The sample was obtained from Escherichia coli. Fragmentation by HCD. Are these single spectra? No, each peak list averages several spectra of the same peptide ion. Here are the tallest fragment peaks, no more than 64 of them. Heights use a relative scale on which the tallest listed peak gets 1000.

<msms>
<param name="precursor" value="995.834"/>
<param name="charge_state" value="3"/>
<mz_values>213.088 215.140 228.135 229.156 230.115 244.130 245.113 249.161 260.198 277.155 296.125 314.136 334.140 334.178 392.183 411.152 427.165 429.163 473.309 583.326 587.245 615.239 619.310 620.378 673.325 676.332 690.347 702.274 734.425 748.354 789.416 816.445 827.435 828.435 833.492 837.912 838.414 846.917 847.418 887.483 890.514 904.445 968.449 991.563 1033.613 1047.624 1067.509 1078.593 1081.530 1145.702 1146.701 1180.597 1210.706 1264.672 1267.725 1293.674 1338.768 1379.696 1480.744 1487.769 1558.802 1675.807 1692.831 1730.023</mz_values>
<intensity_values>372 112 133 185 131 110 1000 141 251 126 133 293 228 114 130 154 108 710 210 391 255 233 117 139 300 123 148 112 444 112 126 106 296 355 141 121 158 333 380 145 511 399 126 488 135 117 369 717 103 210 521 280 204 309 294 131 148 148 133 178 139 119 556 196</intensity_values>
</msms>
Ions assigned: 260.198 is y2, 473.309 is y4, 620.378 is y5, 734.425 is y6, 833.492 is y7, 890.514 is y8, 991.563 is y9, 1078.593 is y10, 1264.672 is y11, 1379.696 is y12, 1480.744 is y13, 1692.831 is y15, 846.917 is y15^2+, 277.155 is b2, 334.178 is b3, 619.310 is b6, 690.347 is b7, 789.416 is b8, 904.445 is b9, 1067.509 is b10, 1180.597 is b11, 1293.674 is b12, 1675.807 is y15-17, 837.912 is y15-18^2+, 249.161 is a2, 213.088 is internal-PD, 228.135 is internal-GAV, 296.125 is internal-PDT-18, 314.136 is internal-PDT, 392.183 is internal-DYL, 429.163 is internal-PDTD, 615.239 is internal-PDTDW, 702.274 is internal-PDTDWS, 838.414 is y15-18^2+ isotope, 847.418 is y15^2+ isotope
Best hit: IYGVEGAVDYLIPDTDWSTGVNFNVLK
How sure: 0.99
Molecular formula: C138H205N31O43; Intensity explained: 59%; Backbone bonds with an ion: 20 of 26